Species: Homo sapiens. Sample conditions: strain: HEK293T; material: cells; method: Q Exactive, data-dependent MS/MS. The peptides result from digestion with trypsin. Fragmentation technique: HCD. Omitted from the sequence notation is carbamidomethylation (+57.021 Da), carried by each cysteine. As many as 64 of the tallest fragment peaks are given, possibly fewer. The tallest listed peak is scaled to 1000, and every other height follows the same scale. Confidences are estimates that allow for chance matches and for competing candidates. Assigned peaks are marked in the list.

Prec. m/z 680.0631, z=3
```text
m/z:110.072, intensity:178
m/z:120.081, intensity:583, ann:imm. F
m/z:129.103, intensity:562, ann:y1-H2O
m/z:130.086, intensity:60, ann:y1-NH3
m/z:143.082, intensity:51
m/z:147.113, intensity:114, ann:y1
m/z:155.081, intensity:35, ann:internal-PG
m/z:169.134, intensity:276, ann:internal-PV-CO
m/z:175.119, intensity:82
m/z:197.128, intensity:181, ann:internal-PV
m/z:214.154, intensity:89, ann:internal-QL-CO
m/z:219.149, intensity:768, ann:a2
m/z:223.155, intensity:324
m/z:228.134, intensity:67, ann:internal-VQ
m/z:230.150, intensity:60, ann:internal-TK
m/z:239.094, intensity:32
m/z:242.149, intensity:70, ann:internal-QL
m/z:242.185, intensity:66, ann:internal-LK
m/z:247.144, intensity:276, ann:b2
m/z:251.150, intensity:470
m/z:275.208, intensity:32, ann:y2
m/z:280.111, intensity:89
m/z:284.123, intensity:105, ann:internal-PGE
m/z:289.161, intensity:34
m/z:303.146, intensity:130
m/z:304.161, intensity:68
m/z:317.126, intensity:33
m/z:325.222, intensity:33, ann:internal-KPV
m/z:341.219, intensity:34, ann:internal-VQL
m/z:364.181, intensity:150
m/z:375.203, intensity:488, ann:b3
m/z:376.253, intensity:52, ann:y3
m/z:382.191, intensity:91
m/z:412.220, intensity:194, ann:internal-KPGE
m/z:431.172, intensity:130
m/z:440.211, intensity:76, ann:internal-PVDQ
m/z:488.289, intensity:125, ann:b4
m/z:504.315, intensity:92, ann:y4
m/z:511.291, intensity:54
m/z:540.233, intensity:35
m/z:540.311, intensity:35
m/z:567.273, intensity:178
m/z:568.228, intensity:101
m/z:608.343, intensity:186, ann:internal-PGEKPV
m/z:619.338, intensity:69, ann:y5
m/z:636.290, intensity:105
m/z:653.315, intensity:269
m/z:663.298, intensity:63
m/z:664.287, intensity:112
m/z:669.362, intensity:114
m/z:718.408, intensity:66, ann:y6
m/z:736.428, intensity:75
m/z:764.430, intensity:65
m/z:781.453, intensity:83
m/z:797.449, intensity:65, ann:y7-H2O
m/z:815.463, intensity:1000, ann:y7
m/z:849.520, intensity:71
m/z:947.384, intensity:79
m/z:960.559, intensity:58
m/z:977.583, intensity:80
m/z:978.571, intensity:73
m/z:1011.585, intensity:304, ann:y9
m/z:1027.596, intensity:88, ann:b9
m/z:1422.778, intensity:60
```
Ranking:
* FVQLKPGEKPVPVDQTKK, near certain
Modifications: none; Chemical formula: C94H156N24O26; Precursor mass error: +2.6 ppm; Bond coverage: 11 of 17; Protein's organism: Homo sapiens; Neutral mass: 2037.167 Da; Order not fixed by the main ion series: F1-V2, K5-K9, P10-V11